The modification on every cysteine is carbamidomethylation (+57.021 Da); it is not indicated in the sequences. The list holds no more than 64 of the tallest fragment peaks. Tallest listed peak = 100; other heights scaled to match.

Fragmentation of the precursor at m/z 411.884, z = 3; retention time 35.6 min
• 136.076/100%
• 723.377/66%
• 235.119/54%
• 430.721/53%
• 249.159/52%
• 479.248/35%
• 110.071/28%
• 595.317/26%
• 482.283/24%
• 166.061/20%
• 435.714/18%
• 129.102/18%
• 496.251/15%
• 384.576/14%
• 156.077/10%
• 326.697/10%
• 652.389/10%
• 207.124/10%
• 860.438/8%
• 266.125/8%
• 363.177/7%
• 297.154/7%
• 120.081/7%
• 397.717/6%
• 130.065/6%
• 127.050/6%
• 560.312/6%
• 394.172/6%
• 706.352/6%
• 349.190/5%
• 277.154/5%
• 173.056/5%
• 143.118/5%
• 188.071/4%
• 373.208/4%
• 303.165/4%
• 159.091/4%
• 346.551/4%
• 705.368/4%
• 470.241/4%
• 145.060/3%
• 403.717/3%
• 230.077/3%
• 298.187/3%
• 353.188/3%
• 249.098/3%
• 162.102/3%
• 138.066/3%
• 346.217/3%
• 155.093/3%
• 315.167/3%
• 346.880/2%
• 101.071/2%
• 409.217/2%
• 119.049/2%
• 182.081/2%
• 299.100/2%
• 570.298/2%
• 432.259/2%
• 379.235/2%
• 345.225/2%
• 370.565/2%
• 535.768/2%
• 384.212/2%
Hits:
- LYPHQVSARY (99%)
Theoretical neutral mass: 1232.6302 Da; Matched intensity: 67%; Protein: WD repeat-containing protein 7 (WDR7, Q9Y4E6); Observed mass: 1232.630 Da
Peak assignments:
• 136.076/100% <immonium Y>
• 723.377/66% <y6>
• 235.119/54% <internal PH>
• 430.721/53% <y7++>
• 249.159/52% <a2>
• 479.248/35% <y8++>
• 110.071/28% <immonium H>
• 595.317/26% <y5>
• 482.283/24% <?>
• 166.061/20% <?>
• 435.714/18% <?>
• 129.102/18% <?>
• 496.251/15% <y4>
• 384.576/14% <?>
• 156.077/10% <?>
• 326.697/10% <?>
• 652.389/10% <?>
• 207.124/10% <internal PH-CO>
• 860.438/8% <y7>
• 266.125/8% <internal HQ>
• 363.177/7% <internal PHQ>
• 297.154/7% <internal QVS-H2O>
• 120.081/7% <?>
• 397.717/6% <?>
• 130.065/6% <?>
• 127.050/6% <?>
• 560.312/6% <?>
• 394.172/6% <?>
• 706.352/6% <y6-NH3>
• 349.190/5% <?>
• 277.154/5% <b2>
• 173.056/5% <?>
• 143.118/5% <?>
• 188.071/4% <?>
• 373.208/4% <?>
• 303.165/4% <?>
• 159.091/4% <?>
• 346.551/4% <?>
• 705.368/4% <y6-H2O>
• 470.241/4% <y8-H2O++>
• 145.060/3% <?>
• 403.717/3% <?>
• 230.077/3% <?>
• 298.187/3% <?>
• 353.188/3% <y6-H2O++>
• 249.098/3% <?>
• 162.102/3% <?>
• 138.066/3% <?>
• 346.217/3% <?>
• 155.093/3% <?>
• 315.167/3% <internal QVS>
• 346.880/2% <?>
• 101.071/2% <immonium Q>
• 409.217/2% <y3>
• 119.049/2% <?>
• 182.081/2% <y1>
• 299.100/2% <?>
• 570.298/2% <?>
• 432.259/2% <?>
• 379.235/2% <?>
• 345.225/2% <?>
• 370.565/2% <?>
• 535.768/2% <?>
• 384.212/2% <?>

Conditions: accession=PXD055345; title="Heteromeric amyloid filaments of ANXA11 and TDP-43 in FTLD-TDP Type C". Sampled organism(s): Homo sapiens. Sample details: material: prefrontal cortex, sarkosyl-insoluble filament extract; clinical group: FTLD-TDP type C; extract: sarkosyl-insoluble, chymotrypsin digest; fraction: 4. Enzyme used for proteolysis: chymotrypsin. Spectra were acquired by HCD fragmentation; the instrument was Q Exactive Plus.